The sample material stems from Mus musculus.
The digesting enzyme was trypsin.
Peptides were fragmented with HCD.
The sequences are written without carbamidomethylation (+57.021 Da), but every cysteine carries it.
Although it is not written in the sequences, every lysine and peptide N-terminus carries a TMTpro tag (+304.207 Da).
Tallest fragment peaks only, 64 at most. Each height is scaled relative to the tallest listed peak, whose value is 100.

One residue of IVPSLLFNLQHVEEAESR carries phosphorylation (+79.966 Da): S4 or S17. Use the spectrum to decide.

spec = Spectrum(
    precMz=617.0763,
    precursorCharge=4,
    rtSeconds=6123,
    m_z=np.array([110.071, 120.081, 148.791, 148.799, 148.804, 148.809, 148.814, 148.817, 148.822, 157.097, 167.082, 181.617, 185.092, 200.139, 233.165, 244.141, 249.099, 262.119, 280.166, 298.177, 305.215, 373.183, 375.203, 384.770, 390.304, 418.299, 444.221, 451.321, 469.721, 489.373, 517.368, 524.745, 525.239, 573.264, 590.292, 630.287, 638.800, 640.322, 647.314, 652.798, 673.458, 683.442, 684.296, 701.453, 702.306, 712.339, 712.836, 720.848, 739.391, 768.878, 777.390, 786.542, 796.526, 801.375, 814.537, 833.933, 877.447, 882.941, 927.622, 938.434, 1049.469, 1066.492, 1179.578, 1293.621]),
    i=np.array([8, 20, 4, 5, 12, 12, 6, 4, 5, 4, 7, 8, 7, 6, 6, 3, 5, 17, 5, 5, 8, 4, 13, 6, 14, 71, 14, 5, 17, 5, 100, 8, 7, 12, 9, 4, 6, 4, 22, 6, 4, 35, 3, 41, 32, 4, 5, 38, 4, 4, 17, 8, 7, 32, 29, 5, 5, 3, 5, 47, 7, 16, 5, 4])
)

The answer is S17, corresponding to IVPSLLFNLQHVEEAES[Phospho]R. Fits S17, not S4: b4 at 701.453, b5 at 814.537 and b6 at 927.622.

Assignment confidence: firm
Peak identities:
110.071	imm. H
120.081	imm. F
157.097	int(PS-CO)
167.082	int(PS-H2O)
185.092	int(PS)
244.141	y2-H3PO4
262.119	int(FN)
280.166	int(PSL-H2O)
298.177	int(PSL)
305.215	intact tag
373.183	y3-H3PO4
375.203	int(LFN)
390.304	a1
418.299	b1
444.221	y4-H3PO4
469.721	y8-H3PO4^2+
489.373	a2
517.368	b2
573.264	y5-H3PO4
590.292	y10-H3PO4^2+
647.314	y11-H3PO4^2+
673.458	a4
683.442	b4-H2O
701.453	b4
702.306	y6-H3PO4
720.848	y12-H3PO4^2+
777.390	y13-H3PO4^2+
786.542	a5
796.526	b5-H2O
801.375	y7-H3PO4
814.537	b5
833.933	y14-H3PO4^2+
877.447	y15-H3PO4^2+
927.622	b6
938.434	y8-H3PO4
1066.492	y9-H3PO4
1179.578	y10-H3PO4
1293.621	y11-H3PO4